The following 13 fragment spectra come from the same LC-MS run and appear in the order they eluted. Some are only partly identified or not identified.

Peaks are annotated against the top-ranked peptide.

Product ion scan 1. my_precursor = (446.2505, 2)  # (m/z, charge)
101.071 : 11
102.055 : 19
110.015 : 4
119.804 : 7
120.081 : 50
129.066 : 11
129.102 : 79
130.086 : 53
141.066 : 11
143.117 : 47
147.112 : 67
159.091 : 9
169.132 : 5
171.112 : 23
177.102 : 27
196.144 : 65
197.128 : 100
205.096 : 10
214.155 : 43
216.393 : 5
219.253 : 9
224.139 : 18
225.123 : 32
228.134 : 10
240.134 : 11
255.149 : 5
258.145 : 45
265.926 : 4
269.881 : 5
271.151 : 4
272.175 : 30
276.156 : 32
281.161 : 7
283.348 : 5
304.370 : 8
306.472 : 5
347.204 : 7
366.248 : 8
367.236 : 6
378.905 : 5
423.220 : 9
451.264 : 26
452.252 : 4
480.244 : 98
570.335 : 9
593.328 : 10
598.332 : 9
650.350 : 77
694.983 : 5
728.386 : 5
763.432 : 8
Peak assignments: y4 = 480.244; y1-18 = 129.102; y6 = 650.350; y1 = 147.112; y1-17 = 130.086; immonium F = 120.081; int LG-28 = 143.117; y2-18 = 258.145; a2 = 214.155; y2 = 276.156; b2-17 = 225.123; int GF-28 = 177.102; b5-18 = 451.264; int LG = 171.112; immonium E = 102.055; b2-18 = 224.139; a1 = 101.071; int GF = 205.096; y5 = 593.328; int GLG = 228.134; b6-18 = 598.332; y3 = 423.220; y7 = 763.432; b3-18 = 281.161; b5-17 = 452.252
What it could be:
1) QLGLGFEK, 99%
Protein match: Chlorophyll a-b binding protein, chloroplastic (PCOR1329_LOCUS26622, A0ABN9S5I1)
Specificity: one end was not made by the enzyme

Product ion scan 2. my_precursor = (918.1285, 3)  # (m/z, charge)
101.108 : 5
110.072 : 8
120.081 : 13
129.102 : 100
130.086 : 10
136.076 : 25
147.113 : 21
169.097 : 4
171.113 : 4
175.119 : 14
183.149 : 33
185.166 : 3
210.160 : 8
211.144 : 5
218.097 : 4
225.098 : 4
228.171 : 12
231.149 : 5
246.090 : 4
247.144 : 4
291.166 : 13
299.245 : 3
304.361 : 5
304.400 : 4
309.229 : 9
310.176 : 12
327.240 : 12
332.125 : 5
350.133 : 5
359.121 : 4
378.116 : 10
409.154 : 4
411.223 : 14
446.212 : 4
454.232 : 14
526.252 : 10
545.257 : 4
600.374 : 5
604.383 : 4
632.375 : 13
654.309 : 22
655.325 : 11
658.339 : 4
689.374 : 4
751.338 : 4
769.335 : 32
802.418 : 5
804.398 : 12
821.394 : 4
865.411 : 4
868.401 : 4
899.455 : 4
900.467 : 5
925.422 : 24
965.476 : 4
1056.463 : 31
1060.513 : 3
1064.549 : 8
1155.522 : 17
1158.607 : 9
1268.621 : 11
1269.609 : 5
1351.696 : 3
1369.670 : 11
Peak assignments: y1-18 = 129.102; y6 = 769.335; y9 = 1056.463; immonium Y = 136.076; y8 = 925.422; y5 = 654.309; y1 = 147.113; y10 = 1155.522; y3 = 411.223; b6 = 632.375; immonium F = 120.081; y2 = 310.176; b3 = 327.240; b2 = 228.171; y11 = 1268.621; y12 = 1369.670; y1-17 = 130.086; y4 = 526.252; b3-18 = 309.229; b11 = 1158.607; immonium H = 110.072; b2-18 = 210.160; a1 = 101.108; b2-17 = 211.144; int SH = 225.098; int AP = 169.097; int N[Deamidated]QD = 359.121; y7 = 868.401; int VF = 247.144; y6-18 = 751.338; a6 = 604.383; y19^2 = 1060.513; a3 = 299.245
What it could be:
1) KVVFSAPAKDDSHTIVMGVN[Deamidated]QDTYK isolated at M+1, 90%

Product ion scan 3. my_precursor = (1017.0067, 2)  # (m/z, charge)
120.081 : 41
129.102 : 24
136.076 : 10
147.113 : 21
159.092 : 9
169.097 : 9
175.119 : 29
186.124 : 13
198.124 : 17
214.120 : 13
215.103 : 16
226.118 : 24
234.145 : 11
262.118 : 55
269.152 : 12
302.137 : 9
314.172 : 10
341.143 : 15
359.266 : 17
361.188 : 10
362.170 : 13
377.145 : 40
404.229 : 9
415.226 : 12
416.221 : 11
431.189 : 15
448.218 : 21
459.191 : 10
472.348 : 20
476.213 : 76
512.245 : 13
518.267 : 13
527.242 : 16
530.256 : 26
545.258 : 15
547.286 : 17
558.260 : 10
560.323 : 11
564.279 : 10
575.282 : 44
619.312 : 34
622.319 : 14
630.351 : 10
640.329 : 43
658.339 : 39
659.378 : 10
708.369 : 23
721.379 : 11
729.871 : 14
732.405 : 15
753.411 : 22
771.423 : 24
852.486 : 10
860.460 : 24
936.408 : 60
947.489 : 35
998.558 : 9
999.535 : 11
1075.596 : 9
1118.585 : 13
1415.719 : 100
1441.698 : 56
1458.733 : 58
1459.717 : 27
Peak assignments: b4 = 476.213; y13 = 1458.733; y13-17 = 1441.698; b5 = 575.282; immonium F = 120.081; int DFN = 377.145; y9 = 947.489; y5 = 619.312; y1 = 175.119; y8 = 860.460; a4 = 448.218; a5 = 547.286; b2 = 215.103; y6 = 732.405; int PQD = 341.143; int DK[Carbamyl]SG = 431.189; y13^2 = 729.871; y4 = 518.267; b3 = 362.170; int PQDK[Carbamyl] = 512.245; y10 = 1118.585; int FNV = 361.188; b5-17 = 558.260; b4-17 = 459.191; y3 = 404.229
What it could be:
1) VDFNVPQDK[Carbamyl]SGAITNTQR, 90%
Protein match: Phosphoglycerate kinase (PCOR1329_LOCUS20722, A0ABN9RH77)

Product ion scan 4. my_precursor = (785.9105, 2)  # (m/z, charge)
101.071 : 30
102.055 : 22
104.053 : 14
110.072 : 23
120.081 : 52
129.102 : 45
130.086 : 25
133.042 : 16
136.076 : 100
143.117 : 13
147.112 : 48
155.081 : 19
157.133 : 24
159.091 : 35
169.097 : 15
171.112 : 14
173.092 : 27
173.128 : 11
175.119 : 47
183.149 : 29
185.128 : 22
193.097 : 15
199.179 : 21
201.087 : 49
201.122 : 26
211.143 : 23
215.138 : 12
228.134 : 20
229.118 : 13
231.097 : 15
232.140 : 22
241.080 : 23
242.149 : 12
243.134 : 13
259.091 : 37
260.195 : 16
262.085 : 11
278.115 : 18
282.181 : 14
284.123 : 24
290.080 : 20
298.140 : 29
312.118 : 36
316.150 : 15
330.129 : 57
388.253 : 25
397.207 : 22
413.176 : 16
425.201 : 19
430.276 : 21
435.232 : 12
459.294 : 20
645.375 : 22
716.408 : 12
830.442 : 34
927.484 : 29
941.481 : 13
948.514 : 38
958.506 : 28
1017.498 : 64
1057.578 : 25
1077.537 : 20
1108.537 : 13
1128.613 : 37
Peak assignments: b3 = 330.129; y1 = 147.112; y1-18 = 129.102; y11 = 1128.613; b2 = 259.091; b3-18 = 312.118; immonium W = 159.091; y8 = 830.442; immonium Q = 101.071; y9 = 958.506; y10 = 1057.578; y1-17 = 130.086; y4 = 388.253; b2-18 = 241.080; y6 = 645.375; a1 = 102.055; y5 = 459.294; b4-18 = 425.201; y2 = 260.195; a2 = 231.097; y9-17 = 941.481; y7 = 716.408; int GAI = 242.149
What it could be:
1) ED[Methyl]AIAVQNAWAGAIK, 50%
2) E[Methyl]DAIAVQNAWAGAIK, 40%
Protein match: Uncharacterized protein (PCOR1329_LOCUS71676, A0ABN9WY38)

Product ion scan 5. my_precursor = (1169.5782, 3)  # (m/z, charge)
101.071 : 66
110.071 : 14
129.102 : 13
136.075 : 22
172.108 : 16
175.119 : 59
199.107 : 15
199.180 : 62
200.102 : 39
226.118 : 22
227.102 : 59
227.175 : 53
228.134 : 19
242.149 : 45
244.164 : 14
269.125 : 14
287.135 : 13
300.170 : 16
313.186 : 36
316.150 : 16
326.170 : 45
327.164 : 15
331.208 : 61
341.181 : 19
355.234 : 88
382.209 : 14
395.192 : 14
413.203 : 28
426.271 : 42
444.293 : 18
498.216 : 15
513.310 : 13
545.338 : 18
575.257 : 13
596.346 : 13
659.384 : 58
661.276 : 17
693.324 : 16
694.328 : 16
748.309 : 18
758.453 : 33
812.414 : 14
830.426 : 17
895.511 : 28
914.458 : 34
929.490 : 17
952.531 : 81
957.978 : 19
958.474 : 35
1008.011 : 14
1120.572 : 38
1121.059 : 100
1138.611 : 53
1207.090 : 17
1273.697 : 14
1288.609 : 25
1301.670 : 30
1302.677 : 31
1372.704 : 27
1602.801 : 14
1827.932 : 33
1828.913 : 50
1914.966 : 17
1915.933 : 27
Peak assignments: y20^2 = 1121.059; b3 = 355.234; y9 = 952.531; immonium Q = 101.071; a2 = 199.180; y3 = 331.208; y1 = 175.119; int PE = 227.102; y6 = 659.384; y10 = 1138.611; b2 = 227.175; y16 = 1828.913; int LQ = 242.149; int PEV = 326.170; b4 = 426.271; int QA = 200.102; int LQA = 313.186; y17^2 = 958.474; y7 = 758.453; y11 isotope = 1302.677; y11 = 1301.670; y8 = 895.511; int PEVS = 413.203; y12 = 1372.704; y17 = 1915.933; y23^2 = 1288.609; immonium Y = 136.075; y5 = 545.338; y4 = 444.293; y22^2 = 1207.090; b8 = 830.426; b9 = 929.490; int SEV = 316.150; int QA-28 = 172.108; int PE-28 = 199.107; int QAS-18 = 269.125; b8-18 = 812.414; immonium H = 110.071; y18^2 = 1008.011; y14 = 1602.801; b6-18 = 596.346; int QAS = 287.135; b5 = 513.310
What it could be:
1) ILQASTSEVYGDPEVSPQ[Deamidated]TEAYWGHVNTIGVR isolated at M+2, 50%
2) ILQASTSEVYGDPEVSPQTEAYWGHVNTIGVR isolated at M+3, 40%
Protein match: UDP-glucuronate decarboxylase (PCOR1329_LOCUS77426, A0ABN9XNA1)

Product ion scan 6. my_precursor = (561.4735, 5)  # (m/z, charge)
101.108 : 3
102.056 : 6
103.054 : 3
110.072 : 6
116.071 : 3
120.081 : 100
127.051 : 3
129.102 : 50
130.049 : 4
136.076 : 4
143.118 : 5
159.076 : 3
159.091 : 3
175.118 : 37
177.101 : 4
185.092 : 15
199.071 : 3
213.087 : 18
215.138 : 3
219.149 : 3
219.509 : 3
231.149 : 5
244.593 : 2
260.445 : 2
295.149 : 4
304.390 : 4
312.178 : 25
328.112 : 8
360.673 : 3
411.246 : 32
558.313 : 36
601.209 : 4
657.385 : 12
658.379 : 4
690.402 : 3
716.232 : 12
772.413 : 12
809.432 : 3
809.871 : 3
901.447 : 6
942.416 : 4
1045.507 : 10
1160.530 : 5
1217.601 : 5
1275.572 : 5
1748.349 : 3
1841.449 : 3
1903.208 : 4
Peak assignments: nothing assigned
What it could be: none found

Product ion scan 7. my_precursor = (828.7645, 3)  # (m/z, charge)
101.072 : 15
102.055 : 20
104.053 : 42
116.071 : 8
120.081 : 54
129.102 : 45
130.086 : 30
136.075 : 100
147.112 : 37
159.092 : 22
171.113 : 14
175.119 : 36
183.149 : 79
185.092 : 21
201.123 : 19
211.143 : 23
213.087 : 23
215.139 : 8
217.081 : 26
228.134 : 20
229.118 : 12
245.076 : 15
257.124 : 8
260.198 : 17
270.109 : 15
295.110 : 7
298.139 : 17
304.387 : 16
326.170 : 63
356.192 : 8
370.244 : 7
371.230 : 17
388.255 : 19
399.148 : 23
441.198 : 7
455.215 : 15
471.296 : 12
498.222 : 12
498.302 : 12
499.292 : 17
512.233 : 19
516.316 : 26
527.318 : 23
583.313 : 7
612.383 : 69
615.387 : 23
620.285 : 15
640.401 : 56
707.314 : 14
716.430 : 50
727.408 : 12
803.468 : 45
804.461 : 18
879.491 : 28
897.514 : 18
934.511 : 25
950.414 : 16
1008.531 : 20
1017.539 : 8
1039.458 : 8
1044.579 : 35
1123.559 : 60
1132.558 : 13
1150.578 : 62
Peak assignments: immonium Y = 136.075; int PI-28 = 183.149; int DPI = 326.170; b10 = 1150.578; y9 = 1123.559; b6 = 640.401; y6 = 716.430; b7 = 803.468; y1-18 = 129.102; immonium M = 104.053; y1 = 147.112; y1-17 = 130.086; y7 = 879.491; int TD = 217.081; y4 = 516.316; b8 = 934.511; b5 = 527.318; y5 = 615.387; int PI = 211.143; int DP = 213.087; int DP-28 = 185.092; immonium E = 102.055; y8 = 1008.531; int VQ = 228.134; int TV = 201.123; y3 = 388.255; y4-17 = 499.292; y2 = 260.198; y3-17 = 371.230; int DE = 245.076; immonium Q = 101.072; int PIDE = 455.215; int GL = 171.113; b10-18 = 1132.558; y4-18 = 498.302; int EV = 229.118; int QQ = 257.124; b9-18 = 1017.539; int VQQ = 356.192; y3-18 = 370.244; int DPID = 441.198; int YM = 295.110
What it could be:
1) KGLEVLYMTDPIDEYTVQQLK isolated at M+1, 99%

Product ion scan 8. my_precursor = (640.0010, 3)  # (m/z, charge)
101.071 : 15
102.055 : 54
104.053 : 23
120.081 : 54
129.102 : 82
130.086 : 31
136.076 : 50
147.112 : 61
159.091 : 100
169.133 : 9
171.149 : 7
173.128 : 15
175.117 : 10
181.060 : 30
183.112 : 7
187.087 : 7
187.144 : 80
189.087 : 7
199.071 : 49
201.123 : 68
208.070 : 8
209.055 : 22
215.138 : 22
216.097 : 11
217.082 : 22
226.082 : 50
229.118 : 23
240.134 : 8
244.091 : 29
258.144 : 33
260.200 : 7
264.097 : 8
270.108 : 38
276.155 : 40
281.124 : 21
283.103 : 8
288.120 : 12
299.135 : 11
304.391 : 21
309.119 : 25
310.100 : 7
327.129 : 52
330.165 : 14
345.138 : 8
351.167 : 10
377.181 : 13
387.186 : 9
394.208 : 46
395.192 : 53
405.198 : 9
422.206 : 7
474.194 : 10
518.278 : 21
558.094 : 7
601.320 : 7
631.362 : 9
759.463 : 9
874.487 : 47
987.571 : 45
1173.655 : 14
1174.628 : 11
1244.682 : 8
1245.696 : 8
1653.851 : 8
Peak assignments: nothing assigned
What it could be: not identified

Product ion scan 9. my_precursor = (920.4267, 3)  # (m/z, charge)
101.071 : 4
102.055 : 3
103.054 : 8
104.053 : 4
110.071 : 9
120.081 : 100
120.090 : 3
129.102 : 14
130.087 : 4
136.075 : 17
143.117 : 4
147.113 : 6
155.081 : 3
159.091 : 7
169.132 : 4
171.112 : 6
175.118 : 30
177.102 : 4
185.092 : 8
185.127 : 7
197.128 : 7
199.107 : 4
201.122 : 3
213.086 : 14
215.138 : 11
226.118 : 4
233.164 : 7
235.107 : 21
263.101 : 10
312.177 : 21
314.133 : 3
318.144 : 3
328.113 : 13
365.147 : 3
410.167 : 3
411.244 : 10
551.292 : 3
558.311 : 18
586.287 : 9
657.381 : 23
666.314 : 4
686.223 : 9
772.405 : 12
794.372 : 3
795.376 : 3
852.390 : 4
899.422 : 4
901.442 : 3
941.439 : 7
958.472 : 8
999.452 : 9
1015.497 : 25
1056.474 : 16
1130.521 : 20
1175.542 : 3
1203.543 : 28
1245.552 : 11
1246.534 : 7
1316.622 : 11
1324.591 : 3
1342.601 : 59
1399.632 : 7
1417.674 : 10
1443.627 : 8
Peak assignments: immonium F = 120.081; y12 = 1342.601; y1 = 175.118; b10 = 1203.543; y9 = 1015.497; y5 = 657.381; y2 = 312.177; y10 = 1130.521; y4 = 558.311; b9 = 1056.474; int PD = 213.086; int PDD = 328.113; y6 = 772.405; b11 = 1316.622; int IT = 215.138; y11 = 1245.552; b12 = 1417.674; y3 = 411.244; immonium H = 110.071; b8 = 999.452; int PD-28 = 185.092; y8 = 958.472; y13 = 1443.627; int IT-18 = 197.128; y8-17 = 941.439; int TP-28 = 171.112; b7 = 852.390; int TP = 199.107; b6 = 795.376; immonium E = 102.055; y7 = 901.442; int TPD = 314.133; a10 = 1175.542; y12-18 = 1324.591
What it could be:
1) NFFED[Methyl]KGFGFITPDDGGEDVFVHR, 35%
2) NFFE[Methyl]DKGFGFITPDDGGEDVFVHR, 30%
3) NFFEDK[Methyl]GFGFITPDDGGEDVFVHR, 20%
Protein match: CSD domain-containing protein (PCOR1329_LOCUS58129, A0ABN9VIT5)

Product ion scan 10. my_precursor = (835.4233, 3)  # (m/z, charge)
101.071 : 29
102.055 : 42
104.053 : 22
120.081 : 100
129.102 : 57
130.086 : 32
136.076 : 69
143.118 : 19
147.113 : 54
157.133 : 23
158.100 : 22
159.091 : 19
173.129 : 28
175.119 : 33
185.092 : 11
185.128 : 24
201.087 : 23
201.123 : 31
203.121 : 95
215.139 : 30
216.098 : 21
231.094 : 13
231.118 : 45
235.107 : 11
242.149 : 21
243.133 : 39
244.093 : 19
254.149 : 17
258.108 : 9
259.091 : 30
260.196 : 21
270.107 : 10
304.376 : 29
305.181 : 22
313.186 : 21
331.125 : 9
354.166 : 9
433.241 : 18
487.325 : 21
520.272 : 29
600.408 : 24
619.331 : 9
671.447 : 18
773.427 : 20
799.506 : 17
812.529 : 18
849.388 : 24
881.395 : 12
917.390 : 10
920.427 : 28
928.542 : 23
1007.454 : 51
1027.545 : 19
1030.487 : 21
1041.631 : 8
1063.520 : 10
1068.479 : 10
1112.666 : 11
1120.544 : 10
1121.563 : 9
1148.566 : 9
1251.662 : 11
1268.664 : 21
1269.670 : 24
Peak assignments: y1-18 = 129.102; y1 = 147.113; a1 = 102.055; y1-17 = 130.086; y2-17 = 201.123; b2 = 259.091; y6 = 520.272; y9 = 849.388; y3 = 305.181; int SGA = 216.098; b9 = 1027.545; y5 = 433.241; a2 = 231.094; b3-18 = 354.166; y7 = 619.331
What it could be:
1) EELE[Methyl]AIEKAIDILSSDDVSGASAK, 10%
2) EELEAIE[Methyl]KAIDILSSDDVSGASAK, 10%
3) EELEAIEK[Methyl]AIDILSSDDVSGASAK, 10%
4) EELEAIEKAID[Methyl]ILSSDDVSGASAK, 5%

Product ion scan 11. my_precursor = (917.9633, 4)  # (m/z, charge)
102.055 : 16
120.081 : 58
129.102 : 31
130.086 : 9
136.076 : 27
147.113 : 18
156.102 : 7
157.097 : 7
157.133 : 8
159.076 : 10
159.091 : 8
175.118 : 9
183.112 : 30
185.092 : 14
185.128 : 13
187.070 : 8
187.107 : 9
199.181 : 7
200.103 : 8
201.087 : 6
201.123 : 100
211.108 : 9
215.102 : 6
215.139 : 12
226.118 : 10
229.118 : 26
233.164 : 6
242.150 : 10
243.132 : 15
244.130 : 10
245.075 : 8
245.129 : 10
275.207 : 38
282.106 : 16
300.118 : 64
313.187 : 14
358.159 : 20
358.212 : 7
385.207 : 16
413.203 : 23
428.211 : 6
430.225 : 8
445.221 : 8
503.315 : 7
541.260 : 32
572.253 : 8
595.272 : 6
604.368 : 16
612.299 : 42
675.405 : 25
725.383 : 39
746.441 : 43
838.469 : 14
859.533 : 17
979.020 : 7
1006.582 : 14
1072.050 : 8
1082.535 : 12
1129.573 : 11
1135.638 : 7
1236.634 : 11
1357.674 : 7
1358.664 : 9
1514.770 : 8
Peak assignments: immonium F = 120.081; y7 = 746.441; y2 = 275.207; y1-18 = 129.102; immonium Y = 136.076; y6 = 675.405; y1 = 147.113; y8 = 859.533; y5 = 604.368; a1 = 102.055; int LQA = 313.187; y9 = 1006.582; y21^2 = 1129.573; int AAT = 244.130; int AAT-18 = 226.118; y3-17^2 = 187.107; y1-17 = 130.086; y13 = 1514.770; y20^2 = 1072.050; y4 = 503.315; y10 = 1135.638; y18^2 = 979.020; int DLQA = 428.211
What it could be:
1) EM[Oxidation]PPDLQAILDGIDADGSGKIDYTEFLAATLDKK isolated at M+2, 60%
2) EMP[Oxidation]PDLQAILDGIDADGSGKIDYTEFLAATLDKK isolated at M+2, 15%
3) EMPP[Oxidation]DLQAILDGIDADGSGKIDYTEFLAATLDKK isolated at M+2, 15%
Protein match: Calmodulin (PCOR1329_LOCUS17204, A0ABN9R383)

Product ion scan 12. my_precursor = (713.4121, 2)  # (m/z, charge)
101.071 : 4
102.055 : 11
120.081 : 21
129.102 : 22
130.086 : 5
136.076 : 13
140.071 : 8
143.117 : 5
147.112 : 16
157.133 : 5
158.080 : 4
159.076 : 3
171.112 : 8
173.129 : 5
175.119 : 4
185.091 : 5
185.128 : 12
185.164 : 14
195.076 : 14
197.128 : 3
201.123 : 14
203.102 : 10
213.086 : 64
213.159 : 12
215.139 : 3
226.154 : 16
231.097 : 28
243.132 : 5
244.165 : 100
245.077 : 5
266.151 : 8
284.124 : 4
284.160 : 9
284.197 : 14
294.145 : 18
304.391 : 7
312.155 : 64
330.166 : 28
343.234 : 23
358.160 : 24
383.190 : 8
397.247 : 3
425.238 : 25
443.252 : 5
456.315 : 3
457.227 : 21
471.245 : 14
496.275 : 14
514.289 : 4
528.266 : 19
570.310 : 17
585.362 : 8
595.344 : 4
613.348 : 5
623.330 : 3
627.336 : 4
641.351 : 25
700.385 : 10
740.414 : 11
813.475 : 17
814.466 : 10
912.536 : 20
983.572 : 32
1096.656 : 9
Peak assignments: nothing assigned
What it could be: no confident match

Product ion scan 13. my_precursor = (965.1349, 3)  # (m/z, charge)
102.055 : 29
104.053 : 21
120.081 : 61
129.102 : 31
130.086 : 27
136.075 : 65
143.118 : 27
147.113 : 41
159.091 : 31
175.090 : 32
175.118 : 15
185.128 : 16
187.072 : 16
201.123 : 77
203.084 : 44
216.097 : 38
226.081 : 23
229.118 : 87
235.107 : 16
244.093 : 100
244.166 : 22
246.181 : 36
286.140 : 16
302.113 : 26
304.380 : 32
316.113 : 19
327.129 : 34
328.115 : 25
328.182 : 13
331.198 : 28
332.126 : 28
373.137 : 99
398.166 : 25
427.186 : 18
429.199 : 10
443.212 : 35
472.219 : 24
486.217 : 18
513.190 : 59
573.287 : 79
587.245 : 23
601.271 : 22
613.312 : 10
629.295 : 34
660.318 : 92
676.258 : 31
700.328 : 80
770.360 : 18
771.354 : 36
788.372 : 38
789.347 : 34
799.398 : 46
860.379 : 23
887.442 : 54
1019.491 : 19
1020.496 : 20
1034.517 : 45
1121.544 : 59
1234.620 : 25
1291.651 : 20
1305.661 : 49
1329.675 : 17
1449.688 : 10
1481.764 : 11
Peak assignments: y6 = 660.318; b2 = 229.118; b6 = 700.328; y5 = 573.287; a2 = 201.123; immonium Y = 136.075; immonium F = 120.081; y10 = 1121.544; int PNN[Deamidated]AD = 513.190; y8 = 887.442; y12 = 1305.661; b7 = 799.398; y9 = 1034.517; y1 = 147.113; y7 = 788.372; int QS = 216.097; y7-17 = 771.354; y2 = 246.181; b4 = 443.212; b5 = 629.295; int PNN[Deamidated] = 327.129; y1-18 = 129.102; int PNN[Deamidated]ADY = 676.258; immonium W = 159.091; y1-17 = 130.086; int DW = 302.113; y11 = 1234.620; int PNN[Deamidated]A = 398.166; int PDD = 328.115; int VDWA = 472.219; y7-18 = 770.360; int SF = 235.107; int IA = 185.128; int N[Deamidated]A = 187.072; b3 = 328.182
What it could be:
1) DIVDWAVPNN[Deamidated]ADYIALSFVQSPDDVK isolated at M+1, 45%
2) DIVDWAVPN[Deamidated]NADYIALSFVQSPDDVK isolated at M+1, 40%
3) DIVDWAVPNNADYIALSFVQSPDDVK isolated at M+2, 5%

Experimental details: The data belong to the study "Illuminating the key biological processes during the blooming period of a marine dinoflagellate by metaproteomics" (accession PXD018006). In terms of species, the sample is from Prorocentrum donghaiense. Enzyme used for proteolysis: trypsin. Instrument = Q Exactive HF; fragmentation = HCD.